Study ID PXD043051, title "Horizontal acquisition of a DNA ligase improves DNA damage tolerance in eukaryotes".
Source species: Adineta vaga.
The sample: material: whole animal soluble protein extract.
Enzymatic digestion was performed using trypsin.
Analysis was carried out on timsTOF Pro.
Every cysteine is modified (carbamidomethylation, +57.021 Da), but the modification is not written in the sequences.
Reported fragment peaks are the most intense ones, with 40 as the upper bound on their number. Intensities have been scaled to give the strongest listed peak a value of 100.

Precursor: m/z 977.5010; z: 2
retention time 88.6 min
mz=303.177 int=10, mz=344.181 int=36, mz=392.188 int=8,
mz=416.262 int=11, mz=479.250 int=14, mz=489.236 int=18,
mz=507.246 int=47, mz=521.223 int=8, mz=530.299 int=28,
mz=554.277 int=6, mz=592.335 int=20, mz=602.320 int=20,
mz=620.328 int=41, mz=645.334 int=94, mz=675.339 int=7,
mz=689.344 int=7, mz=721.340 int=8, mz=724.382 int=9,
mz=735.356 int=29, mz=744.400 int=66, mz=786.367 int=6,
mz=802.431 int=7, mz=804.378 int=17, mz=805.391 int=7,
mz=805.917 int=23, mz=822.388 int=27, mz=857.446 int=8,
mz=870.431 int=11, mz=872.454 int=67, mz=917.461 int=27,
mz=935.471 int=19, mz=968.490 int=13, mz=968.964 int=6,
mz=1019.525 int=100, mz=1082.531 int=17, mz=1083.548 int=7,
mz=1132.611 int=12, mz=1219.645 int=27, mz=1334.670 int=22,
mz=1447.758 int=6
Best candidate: TLEYLDSLFQVDNLQR
Reliability: 50%
Close rivals: TLEYLDSLFQVDNIQR (50%)
The I/L forms fit the peaks equally well.
Peaks accounted for (best match): 303.177 y2; 344.181 b3; 416.262 y3; 479.250 a4; 489.236 b4-H2O; 507.246 b4; 521.223 internal EYLD; 530.299 y4; 592.335 a5; 602.320 b5-H2O; 620.328 b5; 645.334 y5; 724.382 y12(2+); 735.356 b6; 744.400 y6; 804.378 b7-H2O; 805.917 y13(2+); 822.388 b7; 870.431 y14(2+); 872.454 y7; 917.461 b8-H2O; 935.471 b8; 968.490 precursor-H2O(2+); 1019.525 y8; 1082.531 b9; 1132.611 y9; 1219.645 y10; 1334.670 y11; 1447.758 y12